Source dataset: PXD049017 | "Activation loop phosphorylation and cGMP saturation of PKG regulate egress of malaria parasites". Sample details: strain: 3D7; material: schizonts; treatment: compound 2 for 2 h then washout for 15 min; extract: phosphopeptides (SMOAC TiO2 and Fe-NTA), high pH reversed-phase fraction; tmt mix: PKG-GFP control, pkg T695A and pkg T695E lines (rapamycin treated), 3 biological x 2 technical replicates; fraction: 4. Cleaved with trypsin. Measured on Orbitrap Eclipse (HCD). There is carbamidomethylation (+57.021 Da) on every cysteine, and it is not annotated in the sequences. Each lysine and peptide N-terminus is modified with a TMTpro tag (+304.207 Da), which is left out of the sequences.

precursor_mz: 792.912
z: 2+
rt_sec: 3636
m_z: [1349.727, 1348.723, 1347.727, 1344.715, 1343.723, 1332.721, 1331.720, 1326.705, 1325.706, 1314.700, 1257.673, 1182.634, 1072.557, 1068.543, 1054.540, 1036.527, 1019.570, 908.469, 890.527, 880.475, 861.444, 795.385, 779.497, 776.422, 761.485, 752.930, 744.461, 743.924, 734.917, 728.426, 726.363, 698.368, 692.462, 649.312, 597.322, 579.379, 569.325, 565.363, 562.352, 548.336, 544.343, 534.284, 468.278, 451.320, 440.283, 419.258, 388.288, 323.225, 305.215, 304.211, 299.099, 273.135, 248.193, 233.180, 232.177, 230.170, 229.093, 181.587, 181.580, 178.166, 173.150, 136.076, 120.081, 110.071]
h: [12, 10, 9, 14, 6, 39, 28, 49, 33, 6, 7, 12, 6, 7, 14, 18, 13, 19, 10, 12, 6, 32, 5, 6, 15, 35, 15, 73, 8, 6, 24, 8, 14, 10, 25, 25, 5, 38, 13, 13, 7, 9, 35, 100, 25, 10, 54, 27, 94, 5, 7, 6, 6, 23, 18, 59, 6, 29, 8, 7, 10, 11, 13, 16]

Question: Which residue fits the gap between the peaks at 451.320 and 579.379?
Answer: The separation is 128.059, consistent with glutamine (Q) at residue mass 128.059.

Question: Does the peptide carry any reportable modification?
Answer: Modified: yes (phosphorylation on S4).

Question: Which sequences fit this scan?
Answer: YEES[Phospho]IQK, 0.99

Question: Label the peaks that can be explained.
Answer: 451.320 = y1; 579.379 = y2; 692.462 = y3; 468.278 = b1; 597.322 = b2; 726.363 = b3; 562.352 = y2-NH3; 761.485 = y4-H3PO4; 890.527 = y5-H3PO4; 1019.570 = y6-H3PO4; 795.385 = b4-H3PO4; 908.469 = b5-H3PO4; 1036.527 = b6-H3PO4; 440.283 = a1; 569.325 = a2; 698.368 = a3; 743.924 = parent-H3PO4²⁺; 136.076 = imm Y; 305.215 = cleaved tag

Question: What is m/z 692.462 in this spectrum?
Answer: mz=692.462; ion=y3; description=the last 3 residues (IQK), charge 1+

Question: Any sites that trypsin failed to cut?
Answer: None.